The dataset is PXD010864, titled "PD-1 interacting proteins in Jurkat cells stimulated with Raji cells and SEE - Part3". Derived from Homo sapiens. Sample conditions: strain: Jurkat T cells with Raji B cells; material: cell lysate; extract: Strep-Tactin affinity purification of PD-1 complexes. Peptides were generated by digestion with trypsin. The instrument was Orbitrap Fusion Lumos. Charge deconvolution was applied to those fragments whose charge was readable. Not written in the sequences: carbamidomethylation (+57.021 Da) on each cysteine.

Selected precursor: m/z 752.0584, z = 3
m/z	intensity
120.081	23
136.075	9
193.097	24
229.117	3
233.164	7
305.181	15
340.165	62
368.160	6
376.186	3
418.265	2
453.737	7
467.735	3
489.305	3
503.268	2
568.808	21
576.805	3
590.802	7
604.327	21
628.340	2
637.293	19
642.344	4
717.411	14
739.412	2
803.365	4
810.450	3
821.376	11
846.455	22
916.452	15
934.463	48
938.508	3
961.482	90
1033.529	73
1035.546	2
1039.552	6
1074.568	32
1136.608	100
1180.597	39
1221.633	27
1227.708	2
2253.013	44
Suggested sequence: VAEEHAPSIVFIDEIDAIGTK (prob. 0.99)
Theoretical neutral mass: 2253.1529 Da; Precursor mass error: +0.2 ppm; Matched intensity: 61%; Bond coverage: 12 of 20; Taxon: Homo sapiens; Neutral mass: 2253.153 Da; Residues the ladder does not order: V1-A6, P7-S8, G19-K21
Assigned peaks: 961.482 is y9 | 1033.529 is b10 | 934.463 is b9 | 1180.597 is b11 | 1074.568 is y10 | 1221.633 is y11 | 120.081 is imm F | 846.455 is y8 | 604.327 is y6 | 637.293 is b6 | 916.452 is b9-H2O | 305.181 is y3 | 717.411 is y7 | 821.376 is b8 | 590.802 is b11²⁺ | 803.365 is b8-H2O | 229.117 is int(ID) | 467.735 is b9²⁺ | 489.305 is y5 | 376.186 is int(FID) | 418.265 is y4